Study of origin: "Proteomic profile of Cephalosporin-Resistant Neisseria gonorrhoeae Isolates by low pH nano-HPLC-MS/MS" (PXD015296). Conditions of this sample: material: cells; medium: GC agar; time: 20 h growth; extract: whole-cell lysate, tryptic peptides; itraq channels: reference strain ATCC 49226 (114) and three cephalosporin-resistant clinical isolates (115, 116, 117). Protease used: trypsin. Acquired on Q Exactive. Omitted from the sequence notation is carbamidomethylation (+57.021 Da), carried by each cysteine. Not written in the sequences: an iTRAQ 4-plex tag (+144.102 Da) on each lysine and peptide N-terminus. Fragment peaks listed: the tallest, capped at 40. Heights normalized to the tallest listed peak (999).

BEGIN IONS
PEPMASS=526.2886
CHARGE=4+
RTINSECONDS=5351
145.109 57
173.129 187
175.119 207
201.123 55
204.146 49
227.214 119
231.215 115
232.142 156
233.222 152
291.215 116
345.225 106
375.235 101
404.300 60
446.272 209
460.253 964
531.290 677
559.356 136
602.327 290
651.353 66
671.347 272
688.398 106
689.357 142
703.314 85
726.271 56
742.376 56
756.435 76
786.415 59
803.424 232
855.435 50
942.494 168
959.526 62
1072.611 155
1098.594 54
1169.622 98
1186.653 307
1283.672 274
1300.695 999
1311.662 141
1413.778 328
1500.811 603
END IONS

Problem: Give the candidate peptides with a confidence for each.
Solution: SIDAASLNNLRDELASIR [99%]

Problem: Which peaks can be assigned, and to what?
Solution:
145.11: whole tag
173.13: int. SL-CO
175.12: y1
201.12: int. SL
204.15: a1
232.14: b1
345.23: b2
375.24: y3
446.27: y4
460.25: b3
531.29: b4
559.36: y5
602.33: b5
671.35: b6-H2O
688.40: y6
689.36: b6
803.42: y7
942.49: y8-NH3
959.53: y8
1072.61: y9
1169.62: y10-NH3
1186.65: y10
1283.67: y11-NH3
1300.70: y11
1413.78: y12
1500.81: y13